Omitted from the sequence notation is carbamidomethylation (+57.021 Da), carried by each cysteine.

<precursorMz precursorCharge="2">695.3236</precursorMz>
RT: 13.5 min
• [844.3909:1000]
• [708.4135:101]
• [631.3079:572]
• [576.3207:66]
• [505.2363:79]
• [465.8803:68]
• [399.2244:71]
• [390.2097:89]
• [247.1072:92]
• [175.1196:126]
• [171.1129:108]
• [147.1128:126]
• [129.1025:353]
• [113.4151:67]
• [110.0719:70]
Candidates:
- LGLDM[+15.9949]PNQDQSR, almost certain
Mods: oxidation on M5
Molecular formula: C55H92N18O22S
Calculated monoisotopic mass: 1388.6354 Da
Precursor mass error: -2.0 ppm
Share of listed intensity explained: 49%
Protein: Pseudouridylate synthase RPUSD4, mitochondrial (Rpusd4, Q9CWX4)
Residues: 356-367
Species: Mus musculus
Neutral mass: 1388.633 Da
Order not shown by the fragments: L1-G2, L3-D4, P6-Q8, Q10-S11
Labelled peaks: 171.1129 b2, 175.1196 y1, 390.2097 y3, 399.2244 b4, 505.2363 y4, 844.3909 y7

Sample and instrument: Biological source: Mus musculus. Sample conditions: strain: NIH3T3; material: cell lysate; extract: biotinylated 20(S)-hydroxycholesterol probe pulldown. The digest was prepared with trypsin. Tandem mass spectra were obtained by HCD.